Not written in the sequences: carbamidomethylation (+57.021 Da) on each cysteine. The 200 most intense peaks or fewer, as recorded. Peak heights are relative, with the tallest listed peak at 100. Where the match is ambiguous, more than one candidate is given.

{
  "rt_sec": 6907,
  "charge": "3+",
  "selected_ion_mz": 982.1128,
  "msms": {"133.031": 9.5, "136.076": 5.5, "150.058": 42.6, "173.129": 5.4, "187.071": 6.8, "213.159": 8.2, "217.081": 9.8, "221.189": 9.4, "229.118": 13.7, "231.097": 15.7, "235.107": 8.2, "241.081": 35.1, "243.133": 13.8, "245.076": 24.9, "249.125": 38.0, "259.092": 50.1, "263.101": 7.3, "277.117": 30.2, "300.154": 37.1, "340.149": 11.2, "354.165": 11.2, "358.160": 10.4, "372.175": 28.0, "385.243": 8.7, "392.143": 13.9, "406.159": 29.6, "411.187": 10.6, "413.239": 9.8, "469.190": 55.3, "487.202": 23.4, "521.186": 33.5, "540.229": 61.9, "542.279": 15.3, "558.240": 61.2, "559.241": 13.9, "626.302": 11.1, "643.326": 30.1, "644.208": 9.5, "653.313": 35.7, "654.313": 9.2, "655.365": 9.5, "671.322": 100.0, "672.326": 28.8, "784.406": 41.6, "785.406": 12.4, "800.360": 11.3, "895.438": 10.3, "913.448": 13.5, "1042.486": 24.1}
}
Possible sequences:
* EELDAIIEEVDEDGSGTIDFEEFLVM	strong
Molecular formula: C128H194N26O51S; Mass error: +2.0 ppm; Cleavages seen: 10 of 25; Protein: Troponin C, skeletal muscle (Tnnc2, P20801); Termini: one end was not made by the enzyme; Residues the ladder does not order: V10-L24
Peak annotations: 671.32 (b6+), 540.23 (b5-H2O+), 558.24 (b5+), 469.19 (b4-H2O+), 259.09 (b2+), 150.06 (y1+), 784.41 (b7+), 249.13 (y2+), 300.15 (int(LDA)), 653.31 (b6-H2O+), 241.08 (b2-H2O+), 521.19 (int(DFEE)), 277.12 (int(FE)), 643.33 (a6+), 406.16 (int(FEE)), 672.33 (b6+ isotope), 372.18 (b3+), 245.08 (int(DE)), 1042.49 (b9+), 487.20 (b4+), 231.10 (a2+), 392.14 (int(DFE)), 559.24 (b5+ isotope), 243.13 (int(EL)), 229.12 (int(LD)), 913.45 (b8+), 785.41 (b7+ isotope), 354.17 (b3-H2O+), 340.15 (int(ELD-H2O)), 358.16 (int(ELD)), 895.44 (b8-H2O+), 217.08 (int(DE-CO)), 413.24 (int(LDAI)), 654.31 (b6-H2O+ isotope), 235.11 (int(DF-CO)), 213.16 (int(LV)), 263.10 (int(DF)), 187.07 (int(DA))

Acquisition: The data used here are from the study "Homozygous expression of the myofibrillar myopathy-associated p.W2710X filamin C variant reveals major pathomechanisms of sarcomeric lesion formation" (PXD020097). The sample was prepared from Mus musculus. Laser microdissection of type I and II soleus fiber sarcoplasm; formic acid lysis, reduction/alkylation, tryptic digestion; ~200 ng peptides on UltiMate 3000 nano LC coupled to Q Exactive, label-free DDA; Mascot search, spectral counting. Sample conditions: material: soleus muscle fiber sarcoplasm, laser-microdissected; extract: tryptic digest. The peptides result from digestion with trypsin. The mass spectrometer used for acquisition was Q Exactive.